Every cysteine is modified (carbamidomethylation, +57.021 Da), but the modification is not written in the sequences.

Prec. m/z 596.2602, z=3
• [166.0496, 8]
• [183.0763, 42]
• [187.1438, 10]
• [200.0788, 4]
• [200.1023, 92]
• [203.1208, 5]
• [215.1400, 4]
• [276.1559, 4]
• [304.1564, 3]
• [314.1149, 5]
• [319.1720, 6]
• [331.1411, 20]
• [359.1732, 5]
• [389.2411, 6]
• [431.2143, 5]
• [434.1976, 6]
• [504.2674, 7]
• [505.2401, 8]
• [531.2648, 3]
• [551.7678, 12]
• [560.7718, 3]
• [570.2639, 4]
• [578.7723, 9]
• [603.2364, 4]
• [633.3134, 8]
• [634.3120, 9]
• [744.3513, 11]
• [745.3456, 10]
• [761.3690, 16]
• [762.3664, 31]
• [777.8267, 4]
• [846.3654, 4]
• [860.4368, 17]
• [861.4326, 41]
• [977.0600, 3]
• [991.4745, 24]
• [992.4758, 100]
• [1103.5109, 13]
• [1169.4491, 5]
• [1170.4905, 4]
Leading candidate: TLGEHEEEEDLADSGR 90%
PTMs: none
Calculated monoisotopic mass: 1785.7653 Da
Intensity explained: 7%
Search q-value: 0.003
Neutral mass: 1785.759 Da
Stretches of unproven order: T1-L2, G3-D10, S14-R16
Explained peaks:
• [166.0496, 8] "unknown"
• [183.0763, 42] "unknown"
• [187.1438, 10] "a2"
• [200.0788, 4] "unknown"
• [200.1023, 92] "unknown"
• [203.1208, 5] "unknown"
• [215.1400, 4] "b2"
• [276.1559, 4] "unknown"
• [304.1564, 3] "unknown"
• [314.1149, 5] "unknown"
• [319.1720, 6] "y3"
• [331.1411, 20] "unknown"
• [359.1732, 5] "unknown"
• [389.2411, 6] "unknown"
• [431.2143, 5] "unknown"
• [434.1976, 6] "y4"
• [504.2674, 7] "unknown"
• [505.2401, 8] "y5"
• [531.2648, 3] "unknown"
• [551.7678, 12] "unknown"
• [560.7718, 3] "unknown"
• [570.2639, 4] "unknown"
• [578.7723, 9] "unknown"
• [603.2364, 4] "unknown"
• [633.3134, 8] "unknown"
• [634.3120, 9] "unknown"
• [744.3513, 11] "unknown"
• [745.3456, 10] "unknown"
• [761.3690, 16] "unknown"
• [762.3664, 31] "unknown"
• [777.8267, 4] "y14-18(2+)"
• [846.3654, 4] "unknown"
• [860.4368, 17] "unknown"
• [861.4326, 41] "unknown"
• [977.0600, 3] "unknown"
• [991.4745, 24] "unknown"
• [992.4758, 100] "unknown"
• [1103.5109, 13] "unknown"
• [1169.4491, 5] "b10"
• [1170.4905, 4] "unknown"
Further peaks fit a co-eluting peptide: AQMVQEDLEK [z=2] - b2 (200.1023), y2 (276.1559), b3 (331.1411), y3 (389.2411), y4 (504.2674), y6 (761.3690), y7 (860.4368), y8 (991.4745)

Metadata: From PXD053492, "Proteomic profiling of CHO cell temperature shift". In terms of species, the sample is from Cricetulus griseus. Sample details: strain: CHO-K1 (monoclonal antibody producing); material: cells; medium: SFM-II; treatment: 37 °C (no shift). The peptides come from proteins digested with trypsin. MS instrument: Orbitrap Eclipse | fragmentation: HCD.